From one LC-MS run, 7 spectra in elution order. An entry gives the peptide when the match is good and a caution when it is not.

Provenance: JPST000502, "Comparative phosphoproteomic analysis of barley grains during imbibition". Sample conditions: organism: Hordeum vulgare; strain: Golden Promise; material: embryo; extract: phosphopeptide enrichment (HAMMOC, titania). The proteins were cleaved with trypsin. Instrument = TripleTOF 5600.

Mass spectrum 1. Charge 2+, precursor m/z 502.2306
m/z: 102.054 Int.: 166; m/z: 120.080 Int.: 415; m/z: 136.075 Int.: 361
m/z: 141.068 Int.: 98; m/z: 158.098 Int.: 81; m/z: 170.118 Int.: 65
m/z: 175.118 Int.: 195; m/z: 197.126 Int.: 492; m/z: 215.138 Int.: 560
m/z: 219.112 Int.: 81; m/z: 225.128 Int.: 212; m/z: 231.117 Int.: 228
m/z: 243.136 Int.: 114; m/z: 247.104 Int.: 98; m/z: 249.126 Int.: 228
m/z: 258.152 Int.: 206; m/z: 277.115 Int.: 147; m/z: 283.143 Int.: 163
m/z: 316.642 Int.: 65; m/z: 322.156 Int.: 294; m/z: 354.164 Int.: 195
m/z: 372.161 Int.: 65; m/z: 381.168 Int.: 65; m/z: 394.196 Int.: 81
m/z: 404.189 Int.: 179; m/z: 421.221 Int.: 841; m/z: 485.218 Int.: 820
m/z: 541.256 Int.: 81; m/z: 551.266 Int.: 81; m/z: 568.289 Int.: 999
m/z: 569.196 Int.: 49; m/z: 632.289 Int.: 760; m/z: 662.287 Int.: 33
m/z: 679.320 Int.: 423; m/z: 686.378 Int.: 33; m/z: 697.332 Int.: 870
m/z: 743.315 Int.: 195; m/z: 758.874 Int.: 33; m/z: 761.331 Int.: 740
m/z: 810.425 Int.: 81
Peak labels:
175.118: y1
322.156: y2
485.218: y3
632.289: y4
316.642: y4^2
761.331: y5
381.168: y5^2
243.136: b2
421.221: y3-CH4SO
568.289: y4-CH4SO
697.332: y5-CH4SO
743.315: y5-H2O
372.161: y5-H2O^2
225.128: b2-H2O
354.164: b3-H2O
102.054: a1
215.138: a2
120.080: imm. F
136.075: imm. Y
Interpretation: ELEFYM[Oxidation]R 0.99
Explained intensity: 73%; Backbone bonds with an ion: 5 of 6; Measured neutral mass: 1002.447 Da

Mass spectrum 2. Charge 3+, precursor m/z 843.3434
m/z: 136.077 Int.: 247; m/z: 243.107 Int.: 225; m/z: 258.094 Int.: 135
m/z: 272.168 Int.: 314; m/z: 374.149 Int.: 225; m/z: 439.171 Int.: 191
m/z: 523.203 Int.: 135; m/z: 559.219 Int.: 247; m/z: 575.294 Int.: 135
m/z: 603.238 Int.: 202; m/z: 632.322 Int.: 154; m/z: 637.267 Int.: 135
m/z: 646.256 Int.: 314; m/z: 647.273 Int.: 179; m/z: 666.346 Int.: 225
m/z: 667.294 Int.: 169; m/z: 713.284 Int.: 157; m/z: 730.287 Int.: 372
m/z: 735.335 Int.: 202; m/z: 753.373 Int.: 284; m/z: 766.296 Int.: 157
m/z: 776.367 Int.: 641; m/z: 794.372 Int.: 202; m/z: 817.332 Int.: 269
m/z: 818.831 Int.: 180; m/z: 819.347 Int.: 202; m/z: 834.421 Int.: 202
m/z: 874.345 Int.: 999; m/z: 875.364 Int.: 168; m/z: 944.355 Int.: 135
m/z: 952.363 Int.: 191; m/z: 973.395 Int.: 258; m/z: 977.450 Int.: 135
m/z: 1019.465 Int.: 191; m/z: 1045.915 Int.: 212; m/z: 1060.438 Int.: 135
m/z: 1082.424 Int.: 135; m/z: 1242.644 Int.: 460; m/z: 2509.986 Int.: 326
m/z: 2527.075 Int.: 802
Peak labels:
272.168: y2
439.171: y3
817.332: y7
874.345: y8
973.395: y9
1060.438: y10
243.107: b2
374.149: b3
559.219: b5
730.287: b7
575.294: y5-H3PO4
632.322: y6-H3PO4
776.367: y8-H3PO4
136.077: imm. Y
Interpretation: NQMNAGNFTSSDNSSVGSGYAS[Phospho]PR 0.99
Explained intensity: 43%; Backbone bonds with an ion: 10 of 23; Measured neutral mass: 2527.008 Da

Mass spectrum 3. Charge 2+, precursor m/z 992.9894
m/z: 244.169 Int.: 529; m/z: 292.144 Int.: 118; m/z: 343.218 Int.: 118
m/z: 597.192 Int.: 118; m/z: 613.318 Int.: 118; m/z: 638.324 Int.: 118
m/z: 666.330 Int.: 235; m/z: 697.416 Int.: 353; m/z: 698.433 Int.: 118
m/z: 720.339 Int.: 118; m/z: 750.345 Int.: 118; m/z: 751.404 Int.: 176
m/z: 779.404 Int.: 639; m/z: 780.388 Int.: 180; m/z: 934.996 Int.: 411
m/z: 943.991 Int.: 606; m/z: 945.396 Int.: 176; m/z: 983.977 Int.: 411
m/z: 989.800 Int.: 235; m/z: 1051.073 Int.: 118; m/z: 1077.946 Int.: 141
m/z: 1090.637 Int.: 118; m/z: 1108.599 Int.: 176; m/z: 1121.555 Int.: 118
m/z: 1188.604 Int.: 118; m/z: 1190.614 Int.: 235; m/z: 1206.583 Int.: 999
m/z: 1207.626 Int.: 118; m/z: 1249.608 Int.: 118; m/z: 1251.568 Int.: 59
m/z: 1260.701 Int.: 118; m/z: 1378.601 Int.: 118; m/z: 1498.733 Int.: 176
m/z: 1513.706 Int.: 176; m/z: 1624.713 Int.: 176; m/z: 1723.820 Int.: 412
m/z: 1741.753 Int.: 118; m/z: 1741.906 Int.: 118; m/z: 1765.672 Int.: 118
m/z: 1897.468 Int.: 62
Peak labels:
244.169: y2
697.416: y7
1206.583: y12
666.330: b7
779.404: b8
1121.555: b12
1108.599: y12-H3PO4
1624.713: b17-H2O
1723.820: b18-H2O
638.324: a7
943.991: parent-H3PO4^2
983.977: parent-H2O^2
292.144: internal PHG
Interpretation: LSSSPHGIPTGSS[Phospho]PIGSVPK 0.85
Explained intensity: 56%; Backbone bonds with an ion: 5 of 19; Measured neutral mass: 1983.964 Da

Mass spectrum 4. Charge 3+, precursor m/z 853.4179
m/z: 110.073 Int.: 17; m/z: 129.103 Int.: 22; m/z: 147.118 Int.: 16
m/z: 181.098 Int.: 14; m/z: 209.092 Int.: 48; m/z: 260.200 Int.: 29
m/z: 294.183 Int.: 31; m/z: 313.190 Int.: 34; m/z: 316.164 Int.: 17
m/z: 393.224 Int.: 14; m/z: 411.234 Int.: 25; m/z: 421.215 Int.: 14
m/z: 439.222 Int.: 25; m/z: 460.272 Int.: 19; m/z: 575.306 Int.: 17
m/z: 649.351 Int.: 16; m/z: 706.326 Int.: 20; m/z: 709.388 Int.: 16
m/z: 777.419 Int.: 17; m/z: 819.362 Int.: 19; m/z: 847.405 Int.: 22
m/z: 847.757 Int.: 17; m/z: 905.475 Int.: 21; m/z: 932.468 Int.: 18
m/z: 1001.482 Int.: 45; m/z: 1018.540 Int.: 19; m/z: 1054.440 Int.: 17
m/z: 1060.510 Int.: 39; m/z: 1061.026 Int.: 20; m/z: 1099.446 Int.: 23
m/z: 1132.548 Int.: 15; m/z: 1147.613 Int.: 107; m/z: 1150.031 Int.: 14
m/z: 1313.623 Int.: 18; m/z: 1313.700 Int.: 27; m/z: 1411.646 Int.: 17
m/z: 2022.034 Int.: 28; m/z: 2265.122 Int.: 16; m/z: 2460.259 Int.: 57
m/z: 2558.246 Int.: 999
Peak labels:
260.200: y2
460.272: y4
575.306: y5
819.362: y7
932.468: y8
1099.446: y9
1411.646: y12
706.326: y12^2
1060.510: y18^2
439.222: b4
777.419: b7
905.475: b8
1147.613: b10
1150.031: b20^2
129.103: y1-H2O
1001.482: y9-H3PO4
2022.034: y18-H3PO4
421.215: b4-H2O
1313.700: b12-H2O
411.234: a4
847.405: parent-H2O^3
847.757: parent-NH3^3
2558.246: parent
709.388: internal PLQQLE
110.073: imm. H
Interpretation: ITSHPLQQLEPSKS[Phospho]IEDDAEIK 0.90
Explained intensity: 82%; Backbone bonds with an ion: 10 of 21; Measured neutral mass: 2557.232 Da

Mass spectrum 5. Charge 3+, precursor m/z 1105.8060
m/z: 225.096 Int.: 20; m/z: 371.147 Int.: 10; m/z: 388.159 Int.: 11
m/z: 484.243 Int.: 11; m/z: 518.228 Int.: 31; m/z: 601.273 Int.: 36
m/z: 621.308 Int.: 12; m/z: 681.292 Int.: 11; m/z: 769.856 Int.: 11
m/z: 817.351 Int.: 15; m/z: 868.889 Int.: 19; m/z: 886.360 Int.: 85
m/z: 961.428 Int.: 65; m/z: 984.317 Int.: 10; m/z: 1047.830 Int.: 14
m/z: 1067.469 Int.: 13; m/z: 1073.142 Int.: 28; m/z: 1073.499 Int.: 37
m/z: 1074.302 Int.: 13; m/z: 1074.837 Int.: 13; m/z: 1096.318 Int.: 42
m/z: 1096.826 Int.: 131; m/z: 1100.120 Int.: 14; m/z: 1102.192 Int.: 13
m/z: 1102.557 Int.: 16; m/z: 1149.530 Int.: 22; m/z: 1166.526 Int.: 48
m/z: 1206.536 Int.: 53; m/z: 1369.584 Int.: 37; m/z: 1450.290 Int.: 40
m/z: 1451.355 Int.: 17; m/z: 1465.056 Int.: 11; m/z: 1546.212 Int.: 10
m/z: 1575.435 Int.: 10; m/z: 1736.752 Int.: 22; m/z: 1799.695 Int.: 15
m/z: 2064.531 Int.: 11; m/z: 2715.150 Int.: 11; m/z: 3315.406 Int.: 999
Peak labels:
484.243: y4
621.308: y5
961.428: y8
1149.530: y10
1206.536: y11
1369.584: y12
1736.752: y15
868.889: y15^2
1166.526: y21^2
2715.150: y24
225.096: b2
388.159: b3
601.273: b6
817.351: b8
1799.695: b17
886.360: b9-H3PO4
769.856: b16-H3PO4^2
1073.142: parent-H3PO4^3
1100.120: parent-NH3^3
Interpretation: SHYGGVSES[Phospho]PPSNSIGYFYGSTPENHSSYK 0.90
Explained intensity: 27%; Backbone bonds with an ion: 13 of 29; Measured neutral mass: 3314.396 Da

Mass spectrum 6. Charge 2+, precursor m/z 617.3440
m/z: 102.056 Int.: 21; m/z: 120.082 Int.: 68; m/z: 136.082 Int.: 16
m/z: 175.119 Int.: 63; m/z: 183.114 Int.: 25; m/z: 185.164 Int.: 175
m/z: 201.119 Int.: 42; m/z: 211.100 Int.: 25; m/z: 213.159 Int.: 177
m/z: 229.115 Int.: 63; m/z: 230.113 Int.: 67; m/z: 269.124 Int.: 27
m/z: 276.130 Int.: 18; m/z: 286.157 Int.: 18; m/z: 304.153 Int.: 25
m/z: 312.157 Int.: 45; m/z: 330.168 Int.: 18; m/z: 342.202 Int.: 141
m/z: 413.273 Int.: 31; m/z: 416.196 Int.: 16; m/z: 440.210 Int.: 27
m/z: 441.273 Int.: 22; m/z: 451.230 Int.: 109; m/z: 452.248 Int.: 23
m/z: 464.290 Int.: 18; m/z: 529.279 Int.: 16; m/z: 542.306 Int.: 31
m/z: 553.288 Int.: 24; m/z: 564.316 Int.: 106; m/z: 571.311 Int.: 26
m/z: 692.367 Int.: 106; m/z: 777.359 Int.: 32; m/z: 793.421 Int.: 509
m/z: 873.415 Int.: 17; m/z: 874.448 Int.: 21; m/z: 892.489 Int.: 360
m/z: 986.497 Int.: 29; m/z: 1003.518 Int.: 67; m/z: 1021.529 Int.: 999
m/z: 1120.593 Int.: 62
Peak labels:
175.119: y1
451.230: y3
564.316: y4
692.367: y5
793.421: y6
892.489: y7
1021.529: y8
1120.593: y9
213.159: b2
342.202: b3
441.273: b4
1003.518: y8-H2O
185.164: a2
413.273: a4
230.113: internal TQ
312.157: internal EVT-H2O
330.168: internal EVT
102.056: imm. E
120.082: imm. F
Interpretation: LVEVTQLFER 0.99
Explained intensity: 85%; Backbone bonds with an ion: 8 of 9; Measured neutral mass: 1232.673 Da

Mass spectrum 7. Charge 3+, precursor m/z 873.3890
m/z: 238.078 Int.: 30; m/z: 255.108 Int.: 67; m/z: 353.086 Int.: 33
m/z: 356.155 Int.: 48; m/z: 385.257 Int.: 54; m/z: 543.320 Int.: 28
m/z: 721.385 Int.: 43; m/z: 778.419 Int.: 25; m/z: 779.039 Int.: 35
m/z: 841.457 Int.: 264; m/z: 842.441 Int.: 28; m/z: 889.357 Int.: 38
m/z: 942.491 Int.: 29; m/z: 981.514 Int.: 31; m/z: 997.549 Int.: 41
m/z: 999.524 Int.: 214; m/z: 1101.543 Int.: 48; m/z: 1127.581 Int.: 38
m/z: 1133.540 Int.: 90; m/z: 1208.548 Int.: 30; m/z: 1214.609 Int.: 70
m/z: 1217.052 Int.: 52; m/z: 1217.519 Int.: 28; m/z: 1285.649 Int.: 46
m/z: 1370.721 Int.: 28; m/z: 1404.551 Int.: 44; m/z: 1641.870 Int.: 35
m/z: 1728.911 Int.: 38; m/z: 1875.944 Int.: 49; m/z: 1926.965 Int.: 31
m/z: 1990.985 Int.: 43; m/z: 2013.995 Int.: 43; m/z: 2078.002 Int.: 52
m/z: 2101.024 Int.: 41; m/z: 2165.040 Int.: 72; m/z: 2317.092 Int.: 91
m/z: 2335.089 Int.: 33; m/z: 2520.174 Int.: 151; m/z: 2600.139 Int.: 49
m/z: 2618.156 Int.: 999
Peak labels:
385.257: y3
543.320: y5
841.457: y8
942.491: y9
999.524: y10
1127.581: y11
1214.609: y12
1285.649: y13
1404.551: b13
889.357: b17^2
981.514: y10-H2O
2618.156: parent
Interpretation: RNASTSSDM[Oxidation]S[Phospho]SLASQGTPSNSAPLR 0.20 or RNASTSSDM[Oxidation]SS[Phospho]LASQGTPSNSAPLR 0.20 or RNASTSS[Phospho]DM[Oxidation]SSLASQGTPSNSAPLR 0.15 or RNASTS[Phospho]SDM[Oxidation]SSLASQGTPSNSAPLR 0.10
Measured neutral mass: 2617.145 Da